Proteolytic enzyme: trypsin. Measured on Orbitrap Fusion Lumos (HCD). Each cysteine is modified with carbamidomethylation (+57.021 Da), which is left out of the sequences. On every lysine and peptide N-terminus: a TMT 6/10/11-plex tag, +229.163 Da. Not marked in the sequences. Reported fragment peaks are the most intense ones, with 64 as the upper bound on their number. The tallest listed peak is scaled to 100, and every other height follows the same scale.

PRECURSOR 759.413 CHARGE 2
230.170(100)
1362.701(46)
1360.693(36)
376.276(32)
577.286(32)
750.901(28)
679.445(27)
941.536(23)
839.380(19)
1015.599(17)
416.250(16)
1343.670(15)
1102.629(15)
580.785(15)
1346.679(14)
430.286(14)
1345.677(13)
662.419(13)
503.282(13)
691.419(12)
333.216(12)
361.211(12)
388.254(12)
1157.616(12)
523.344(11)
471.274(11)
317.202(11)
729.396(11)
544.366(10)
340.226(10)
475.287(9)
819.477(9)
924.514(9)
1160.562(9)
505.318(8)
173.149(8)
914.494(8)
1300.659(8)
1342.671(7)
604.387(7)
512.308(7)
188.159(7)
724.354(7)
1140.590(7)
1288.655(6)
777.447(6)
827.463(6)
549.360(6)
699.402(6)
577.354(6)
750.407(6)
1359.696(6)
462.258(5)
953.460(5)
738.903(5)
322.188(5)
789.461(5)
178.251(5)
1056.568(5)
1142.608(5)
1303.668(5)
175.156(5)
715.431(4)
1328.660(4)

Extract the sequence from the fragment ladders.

Since the precursor at m/z 759.413 has charge 2+, its neutral mass is 1516.811 Da.

y series, read from the C-terminus, beginning at water plus a proton (19.018):
y1 376.276: +357.258 = K(+229.16)
y2 523.344: +147.068 = F
y3 679.445: +156.101 = R
y5 941.536: +262.091 = tentatively D + F, or M + M, order unknown
y6 1056.568: +115.032 = D
y7 1157.616: +101.048 = T
Whole peptide (MH+) minus the last y ion: 360.20 = M with the terminal +229.16

b ladder as read from the N-terminus, with a proton (1.007) as the base:
b1 361.211: +360.204 = M with the terminal +229.16
b2 462.258: +101.047 = T
b3 577.286: +115.028 = D
b4 724.354: +147.068 = F
b5 839.380: +115.026 = D
What is left from the last b ion to MH+ less water: 660.43 = a gap, not read here

The sequence assigned to this spectrum is MTDFDRFK, and its computed mass is 1516.811 Da.

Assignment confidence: high
Peak assignments: 230.170 is tag ion, 333.216 is a1, 361.211 is b1, 376.276 is y1, 462.258 is b2, 471.274 is y5++, 523.344 is y2, 577.286 is b3, 662.419 is y3-NH3, 679.445 is y3, 724.354 is b4, 750.407 is prec-H2O++, 750.901 is prec-NH3++, 777.447 is y4-NH3, 839.380 is b5, 924.514 is y5-NH3, 941.536 is y5, 1056.568 is y6, 1140.590 is y7-NH3, 1157.616 is y7